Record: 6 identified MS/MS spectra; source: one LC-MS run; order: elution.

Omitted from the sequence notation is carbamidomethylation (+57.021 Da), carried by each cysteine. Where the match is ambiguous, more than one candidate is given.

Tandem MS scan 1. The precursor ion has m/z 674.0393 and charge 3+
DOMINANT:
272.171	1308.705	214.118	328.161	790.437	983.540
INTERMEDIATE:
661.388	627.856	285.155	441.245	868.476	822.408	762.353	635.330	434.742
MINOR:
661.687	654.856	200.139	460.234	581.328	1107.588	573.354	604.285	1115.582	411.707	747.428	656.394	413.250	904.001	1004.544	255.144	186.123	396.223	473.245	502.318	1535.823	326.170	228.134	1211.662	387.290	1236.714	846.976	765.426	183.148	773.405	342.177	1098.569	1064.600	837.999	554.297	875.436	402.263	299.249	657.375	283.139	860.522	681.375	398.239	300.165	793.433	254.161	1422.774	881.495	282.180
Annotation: 272.171 y2, 627.856 y11 2+, 790.437 y14 2+, 846.976 y15 2+, 904.001 y16 2+, 214.118 b2, 328.161 b3, 441.245 b4, 254.161 y2-H2O, 255.144 y2-NH3, 186.123 a2, 300.165 a3, 413.250 a4, 200.139 int NI-CO, 228.134 int NI, 326.170 int PLD
Peptide: (+43.01)-AVNIPLDPLPGHPLRDPR (0.90)
Elemental formula: C90H146N28O25; Intensity explained: 53%; From protein: Zinc finger CCCH domain-containing protein 4 (ZC3H4, Q9UPT8); Residues whose order the peaks leave open: A1-V2, P5-D7, P8-D16, P17-R18

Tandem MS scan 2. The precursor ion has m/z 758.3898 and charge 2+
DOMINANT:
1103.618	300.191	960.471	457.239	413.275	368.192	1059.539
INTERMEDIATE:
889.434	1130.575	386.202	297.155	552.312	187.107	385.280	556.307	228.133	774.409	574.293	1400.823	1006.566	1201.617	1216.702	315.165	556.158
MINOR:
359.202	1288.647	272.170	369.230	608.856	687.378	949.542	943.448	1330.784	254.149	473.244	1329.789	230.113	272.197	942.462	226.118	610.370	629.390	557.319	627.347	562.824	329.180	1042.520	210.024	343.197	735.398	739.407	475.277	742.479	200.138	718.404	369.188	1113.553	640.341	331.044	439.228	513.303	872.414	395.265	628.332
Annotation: 272.170 y2, 359.202 y3, 473.244 y4, 574.293 y5, 687.378 y6, 774.409 y7, 889.434 y8, 960.471 y9, 1059.539 y10, 1130.575 y11, 1201.617 y12, 1288.647 y13, 228.133 b2, 315.165 b3, 386.202 b4, 457.239 b5, 556.307 b6, 627.347 b7, 872.414 y8-NH3, 942.462 y9-H2O, 943.448 y9-NH3, 1042.520 y10-NH3, 1113.553 y11-NH3, 297.155 b3-H2O, 368.192 b4-H2O, 439.228 b5-H2O, 200.138 a2, 230.113 int SAA, 329.180 int LTN, 343.197 int LSAA
Peptide: (+43.01)-ALSAAVADSLTNSPR (0.99)
Elemental formula: C62H106N20O24; Intensity explained: 47%; From protein: Genetic suppressor element 1 (GSE1, Q14687); Residues whose order the peaks leave open: A1-L2, P14-R15

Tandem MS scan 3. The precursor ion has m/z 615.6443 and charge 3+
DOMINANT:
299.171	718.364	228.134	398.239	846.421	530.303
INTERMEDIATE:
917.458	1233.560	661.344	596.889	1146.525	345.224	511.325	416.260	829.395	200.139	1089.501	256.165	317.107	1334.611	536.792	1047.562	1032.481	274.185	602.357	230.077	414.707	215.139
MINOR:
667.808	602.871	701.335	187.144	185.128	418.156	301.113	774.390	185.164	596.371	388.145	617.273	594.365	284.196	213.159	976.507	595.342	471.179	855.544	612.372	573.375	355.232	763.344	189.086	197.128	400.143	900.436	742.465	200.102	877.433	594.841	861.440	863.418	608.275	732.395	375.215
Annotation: 274.185 y2, 345.224 y3, 416.260 y4, 530.303 y5, 661.344 y6, 718.364 y7, 846.421 y8, 917.458 y9, 1032.481 y10, 1089.501 y11, 1146.525 y12, 1233.560 y13, 1334.611 y14, 667.808 y14 2+, 228.134 b2, 299.171 b3, 398.239 b4, 511.325 b5, 612.372 b6, 701.335 y7-NH3, 829.395 y8-NH3, 900.436 y9-NH3, 608.275 y13-H2O 2+, 594.365 b6-H2O, 200.139 a2, 185.128 int IA, 185.164 int VL-CO, 187.144 int LT-CO, 189.086 int TS, 197.128 int LT-H2O, 200.102 int AQ, 213.159 int VL, 215.139 int LT, 230.077 int GGD, 284.196 int IAV, 301.113 int GGDA, 317.107 int SGGD
Peptide: (+43.01)-AIAVLTSGGDAQGMNAAVR (0.99)
Elemental formula: C75H129N25O27S; Intensity explained: 83%; From protein: ATP-dependent 6-phosphofructokinase, muscle type (PFKM, P08237); Residues whose order the peaks leave open: A1-I2, V18-R19

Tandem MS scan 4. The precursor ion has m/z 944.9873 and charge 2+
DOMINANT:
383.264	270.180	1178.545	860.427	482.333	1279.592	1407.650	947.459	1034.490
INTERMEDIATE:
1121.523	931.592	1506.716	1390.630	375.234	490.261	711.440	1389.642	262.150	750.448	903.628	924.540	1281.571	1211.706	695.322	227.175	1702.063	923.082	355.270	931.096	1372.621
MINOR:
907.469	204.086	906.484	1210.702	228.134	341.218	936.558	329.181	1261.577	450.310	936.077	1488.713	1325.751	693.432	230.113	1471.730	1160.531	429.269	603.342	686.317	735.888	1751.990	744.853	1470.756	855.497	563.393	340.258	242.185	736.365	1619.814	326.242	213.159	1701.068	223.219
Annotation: 262.150 y2, 375.234 y3, 490.261 y4, 603.342 y5, 860.427 y7, 947.459 y8, 1034.490 y9, 1121.523 y10, 1178.545 y11, 1279.592 y12, 1407.650 y13, 1506.716 y14, 1619.814 y15, 270.180 b2, 383.264 b3, 482.333 b4, 711.440 b6, 855.497 b8, 1160.531 y11-H2O, 1261.577 y12-H2O, 1389.642 y13-H2O, 1390.630 y13-NH3, 695.322 y13-H2O 2+, 1488.713 y14-H2O, 744.853 y14-H2O 2+, 693.432 b6-H2O, 750.448 b7-H2O, 242.185 a2, 355.270 a3, 213.159 int LV, 227.175 int LL, 228.134 int VQ, 230.113 int QT, 326.242 int LLV, 329.181 int VQT, 341.218 int LVQ, 686.317 int PCLDLS
Peptide: (+43.01)-LLLVQTGSSSPCLDLSR (0.99)
Elemental formula: C79H137N23O28S; Intensity explained: 84%; From protein: 4'-phosphopantetheine phosphatase (PANK4, Q9NVE7); Residues whose order the peaks leave open: L1-L2, P11-C12, S16-R17

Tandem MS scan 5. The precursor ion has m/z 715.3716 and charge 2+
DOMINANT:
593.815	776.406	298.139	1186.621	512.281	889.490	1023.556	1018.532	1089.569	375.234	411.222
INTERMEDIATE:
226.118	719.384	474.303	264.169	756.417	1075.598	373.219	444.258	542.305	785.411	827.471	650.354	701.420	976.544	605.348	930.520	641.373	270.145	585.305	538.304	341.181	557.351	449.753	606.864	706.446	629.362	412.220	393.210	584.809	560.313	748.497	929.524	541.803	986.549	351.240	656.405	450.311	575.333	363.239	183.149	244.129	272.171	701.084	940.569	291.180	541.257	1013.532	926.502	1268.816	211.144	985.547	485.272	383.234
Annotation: 375.234 y3, 474.303 y4, 605.348 y5, 719.384 y6, 776.406 y7, 889.490 y8, 1018.532 y9, 1089.569 y10, 1186.621 y11, 593.815 y11 2+, 650.354 y12 2+, 244.129 b2, 341.181 b3, 412.220 b4, 541.257 b5, 584.809 y11-H2O 2+, 585.305 y11-NH3 2+, 226.118 b2-H2O, 183.149 int LP-CO, 211.144 int LP, 298.139 int PAE, 411.222 int LPAE
Peptide: (+43.01)-SLPAELGNMVSLR (0.99)
Elemental formula: C60H104N18O20S; Intensity explained: 59%; Residues whose order the peaks leave open: S11-R13

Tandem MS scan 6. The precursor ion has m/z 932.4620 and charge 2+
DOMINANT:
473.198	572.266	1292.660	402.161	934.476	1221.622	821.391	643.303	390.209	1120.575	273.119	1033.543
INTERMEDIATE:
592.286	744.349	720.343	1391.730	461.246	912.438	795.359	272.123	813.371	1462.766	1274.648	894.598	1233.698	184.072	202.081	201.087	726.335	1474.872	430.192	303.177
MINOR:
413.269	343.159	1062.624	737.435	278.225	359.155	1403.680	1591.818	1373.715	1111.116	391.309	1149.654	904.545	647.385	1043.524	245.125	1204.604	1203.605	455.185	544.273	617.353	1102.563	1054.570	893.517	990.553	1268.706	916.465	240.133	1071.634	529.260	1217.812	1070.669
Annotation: 303.177 y2, 390.209 y3, 461.246 y4, 592.286 y5, 720.343 y6, 821.391 y7, 934.476 y8, 1033.543 y9, 1120.575 y10, 1221.622 y11, 1292.660 y12, 1391.730 y13, 1462.766 y14, 1591.818 y15, 202.081 b2, 273.119 b3, 402.161 b4, 473.198 b5, 572.266 b6, 643.303 b7, 744.349 b8, 1403.680 b14, 916.465 y8-H2O, 1102.563 y10-H2O, 1203.605 y11-H2O, 1204.604 y11-NH3, 1274.648 y12-H2O, 1373.715 y13-H2O, 184.072 b2-H2O, 455.185 b5-H2O, 726.335 b8-H2O, 813.371 b9-H2O, 912.438 b10-H2O, 245.125 a3, 544.273 a6, 201.087 int AE, 272.123 int AAE, 343.159 int AAEA
Peptide: (+43.01)-SAAEAVATSVLTQMASQR (0.99)
Elemental formula: C75H130N24O29S; Intensity explained: 89%; From protein: Cyclic AMP-dependent transcription factor ATF-7 (ATF7, P17544); Residues whose order the peaks leave open: S1-A2, Q17-R18

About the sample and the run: Sample origin: Homo sapiens. Sample conditions: strain: BT-474; material: cultured breast cancer cells; extract: full proteome, hydrophilic strong anion exchange fractionation; fraction: 4. The peptides come from proteins digested with trypsin. Acquired with HCD fragmentation.